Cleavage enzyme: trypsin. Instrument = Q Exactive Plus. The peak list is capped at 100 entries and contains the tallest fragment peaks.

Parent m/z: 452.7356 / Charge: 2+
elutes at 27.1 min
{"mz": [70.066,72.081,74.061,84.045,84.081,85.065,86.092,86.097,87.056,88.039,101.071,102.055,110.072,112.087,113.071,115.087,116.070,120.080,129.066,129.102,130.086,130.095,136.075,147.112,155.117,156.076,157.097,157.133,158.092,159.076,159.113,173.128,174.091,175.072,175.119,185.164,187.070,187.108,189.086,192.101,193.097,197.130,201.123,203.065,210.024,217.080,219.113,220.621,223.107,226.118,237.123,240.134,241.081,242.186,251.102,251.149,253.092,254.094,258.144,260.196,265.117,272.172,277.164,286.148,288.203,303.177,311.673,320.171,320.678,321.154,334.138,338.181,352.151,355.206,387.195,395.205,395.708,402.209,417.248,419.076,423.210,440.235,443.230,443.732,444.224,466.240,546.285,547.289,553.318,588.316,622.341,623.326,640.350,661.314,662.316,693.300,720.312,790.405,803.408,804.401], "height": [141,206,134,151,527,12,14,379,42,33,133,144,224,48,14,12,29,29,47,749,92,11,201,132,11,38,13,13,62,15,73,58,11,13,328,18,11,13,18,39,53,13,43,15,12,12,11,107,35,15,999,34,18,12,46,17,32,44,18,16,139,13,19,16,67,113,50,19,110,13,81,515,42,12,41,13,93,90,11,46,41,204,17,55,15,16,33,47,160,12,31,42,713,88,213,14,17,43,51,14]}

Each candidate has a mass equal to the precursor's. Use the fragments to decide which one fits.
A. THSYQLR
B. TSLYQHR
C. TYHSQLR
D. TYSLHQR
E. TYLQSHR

Selected: D, TYSLHQR. Counting the matched b and y ions gives 4 for A, 5 for B, 7 for C, 11 for D and 6 for E.

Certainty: secure
Explained peaks:
  74.061 a1
  84.045 immonium Q-NH3
  86.097 immonium L/I
  101.071 immonium Q
  110.072 immonium H
  112.087 immonium R-NH3
  136.075 immonium Y
  158.092 y1-NH3
  173.128 SL-CO internal
  175.119 y1
  201.123 SL internal
  223.107 YS-CO internal
  237.123 a2
  251.102 YS internal
  251.149 LH internal
  265.117 b2
  277.164 y4²⁺
  286.148 y2-NH3
  303.177 y2
  311.673 y5-H2O²⁺
  320.171 SLH-H2O internal
  320.678 y5²⁺
  334.138 b3-H2O
  338.181 SLH internal
  352.151 b3
  402.209 y6²⁺
  423.210 y3-NH3
  440.235 y3
  443.732 p-H2O²⁺
  444.224 p-NH3²⁺
  466.240 SLHQ internal
  553.318 y4
  622.341 y5-H2O
  623.326 y5-NH3
  640.350 y5
  803.408 y6